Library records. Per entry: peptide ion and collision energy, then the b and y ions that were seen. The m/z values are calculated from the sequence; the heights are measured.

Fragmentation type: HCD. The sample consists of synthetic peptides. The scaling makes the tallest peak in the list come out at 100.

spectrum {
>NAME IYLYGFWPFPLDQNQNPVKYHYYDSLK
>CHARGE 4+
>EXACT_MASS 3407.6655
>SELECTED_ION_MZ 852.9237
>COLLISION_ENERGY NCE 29
Mass	Abund	annotation
147.11	6	y1
260.20	2	y2
277.15	100	b2
347.23	12	y3
390.24	26	b3
462.26	4	y4
463.22	2	y7++
553.30	3	b4
610.32	3	b5
625.32	6	y5
706.86	4	y11++
741.37	38	y18+++
757.39	9	b6
763.89	2	y12++
788.38	9	y6
790.39	8	y19+++
822.74	21	y20+++
827.91	2	y13++
884.77	17	y21+++
925.44	8	y7
943.47	11	b7
948.97	8	y15++
1006.48	13	y16++
1040.52	4	b8
1063.02	3	y17++
1088.50	4	y8
1111.55	57	y18++
1185.08	9	y19++
1187.59	3	b9
1216.60	4	y9
1233.61	48	y20++
1326.65	3	y21++
1412.72	4	y11
}

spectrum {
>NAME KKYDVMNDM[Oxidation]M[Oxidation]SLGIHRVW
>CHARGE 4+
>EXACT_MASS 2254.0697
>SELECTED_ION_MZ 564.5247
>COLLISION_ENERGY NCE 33
Mass	Abund	annotation
129.10	100	b2++
205.10	49	y1
257.20	15	b2
268.15	15	b4++
299.17	35	y4++
304.17	7	y2
317.68	12	b5++
332.16	3	b8+++
355.71	7	y5++
372.20	3	y9+++
381.17	2	b9+++
383.20	8	b6++
384.22	21	y6++
420.26	7	b3
421.21	5	y10+++
430.18	2	b10+++
440.22	5	b7++
440.76	13	y7++
459.55	6	y11+++
460.27	47	y3
484.28	27	y8++
497.57	3	y12+++
497.74	15	b8++
535.29	35	b4
557.79	24	y9++
571.25	7	b9++
597.33	87	y4
631.31	21	y10++
634.36	45	b5
644.77	4	b10++
688.83	18	y11++
710.41	14	y5
745.85	22	y12++
765.40	13	b6
767.43	78	y6
811.37	3	y13++
879.44	4	b7
880.52	16	y7
967.55	15	y8
994.47	2	b8
1114.58	2	y9
}

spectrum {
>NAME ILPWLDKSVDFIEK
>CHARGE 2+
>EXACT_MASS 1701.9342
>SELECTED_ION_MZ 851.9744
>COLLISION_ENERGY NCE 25
Mass	Abund	annotation
147.11	1	y1
227.18	3	b2
276.16	2	y2
324.23	1	b3
389.24	1	y3
510.31	1	b4
536.31	5	y4
623.39	1	b5
651.33	1	y5
690.36	1	y11++
714.40	1	b12++
738.89	100	y12++
750.40	1	y6
778.92	1	b13++
795.43	6	y13++
837.44	3	y7
866.51	1	b7
953.55	1	b8
965.53	2	y8
1052.61	1	b9
1080.56	4	y9
1167.64	3	b10
1193.64	3	y10
1314.71	1	b11
1379.72	1	y11
1427.79	1	b12
1476.77	4	y12
1556.84	1	b13
}

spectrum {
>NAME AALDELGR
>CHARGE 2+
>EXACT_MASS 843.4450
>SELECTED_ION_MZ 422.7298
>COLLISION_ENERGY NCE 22
Mass	Abund	annotation
143.08	42	b2
175.12	2	y1
232.14	10	y2
256.17	12	b3
295.15	1	y5++
345.22	14	y3
351.69	58	y6++
371.19	5	b4
387.21	9	y7++
474.27	32	y4
500.24	3	b5
589.29	100	y5
613.32	1	b6
702.38	89	y6
773.42	10	y7
}

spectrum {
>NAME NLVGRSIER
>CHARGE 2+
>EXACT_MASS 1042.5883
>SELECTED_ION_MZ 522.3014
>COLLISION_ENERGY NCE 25
Mass	Abund	annotation
175.12	100	y1
228.13	32	b2
304.16	4	y2
327.20	14	b3
359.20	3	y6++
408.74	7	y7++
465.28	5	y8++
504.28	9	y4
540.33	7	b5
717.40	5	y6
740.44	7	b7
869.48	96	b8
}

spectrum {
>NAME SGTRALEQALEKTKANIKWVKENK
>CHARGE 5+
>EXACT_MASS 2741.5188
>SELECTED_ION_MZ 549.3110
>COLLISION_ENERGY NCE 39
Mass	Abund	annotation
131.08	4	y2++
145.06	19	b2
147.11	100	y1
237.13	8	b5++
261.16	47	y2
293.67	6	b6++
358.19	6	b7++
390.20	33	y3
402.21	29	b4
422.22	9	b8++
466.27	9	y7++
473.25	36	b5
518.29	46	y4
586.33	55	b6
615.35	10	y10++
617.36	29	y5
679.40	8	y11++
715.37	62	b7
729.92	15	y12++
742.42	6	b20+++
757.43	5	y19+++
793.97	10	y13++
803.44	44	y6
843.43	13	b8
858.49	11	y14++
914.47	12	b9
931.54	14	y7
970.55	4	b18++
1229.70	4	y10
}

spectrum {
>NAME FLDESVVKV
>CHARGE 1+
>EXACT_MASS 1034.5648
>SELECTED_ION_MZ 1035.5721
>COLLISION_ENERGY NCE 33
Mass	Abund	annotation
246.18	78	y2
261.16	37	b2
345.25	39	y3
376.19	100	b3
444.32	17	y4
505.23	40	b4
531.35	18	y5
592.26	69	b5
691.33	35	b6
}

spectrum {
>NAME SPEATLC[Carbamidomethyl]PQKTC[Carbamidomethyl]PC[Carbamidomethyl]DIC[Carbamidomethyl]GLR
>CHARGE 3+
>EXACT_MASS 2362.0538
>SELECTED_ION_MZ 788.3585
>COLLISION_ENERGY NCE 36
Mass	Abund	annotation
175.12	40	y1
185.09	52	b2
314.13	29	b3
385.17	15	b4
505.26	12	y4
618.34	54	y5
690.32	11	y11++
733.37	11	y6
802.87	30	y13++
893.40	14	y7
990.45	100	y8
1150.48	38	y9
1251.53	64	y10
1379.62	13	y11
1604.73	24	y13
}

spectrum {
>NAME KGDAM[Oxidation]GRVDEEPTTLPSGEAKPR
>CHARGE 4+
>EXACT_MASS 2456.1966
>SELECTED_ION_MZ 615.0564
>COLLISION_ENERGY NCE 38
Mass	Abund	annotation
175.12	7	y1
236.16	1	y4++
272.17	14	y2
301.15	6	b3
329.19	4	y6++
372.19	1	b4
372.70	7	y7++
400.27	5	y3
421.23	44	y8++
468.21	1	b13+++
471.30	23	y4
473.72	8	b9++
477.77	2	y9++
538.25	12	b10++
600.35	6	y5
602.77	58	b11++
651.29	7	b12++
657.37	28	y6
701.82	11	b13++
729.35	1	b21+++
732.35	1	b7
744.40	50	y7
752.34	12	b14++
808.88	2	b15++
841.45	100	y8
946.44	2	b9
954.54	4	y9
1055.58	2	y10
1075.48	2	b10
1204.53	5	b11
}

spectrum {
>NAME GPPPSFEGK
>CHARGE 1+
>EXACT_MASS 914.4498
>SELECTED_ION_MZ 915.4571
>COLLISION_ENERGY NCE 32
Mass	Abund	annotation
155.08	19	b2
252.13	12	b3
333.18	3	y3
349.19	4	b4
436.22	5	b5
480.25	8	y4
583.29	14	b6
664.33	16	y6
712.33	24	b7
761.38	100	y7
769.35	7	b8
858.44	14	y8
}

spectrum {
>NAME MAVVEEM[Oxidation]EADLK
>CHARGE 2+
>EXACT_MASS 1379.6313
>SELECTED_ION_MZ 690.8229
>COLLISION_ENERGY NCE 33
Mass	Abund	annotation
147.11	21	y1
203.08	100	b2
260.20	32	y2
302.15	57	b3
375.22	15	y3
401.22	4	b4
446.26	14	y4
490.72	2	y8++
540.25	5	y9++
575.30	15	y5
625.30	3	y11++
722.34	9	y6
851.38	21	y7
980.42	51	y8
1079.49	38	y9
1178.56	12	y10
1249.60	3	y11
}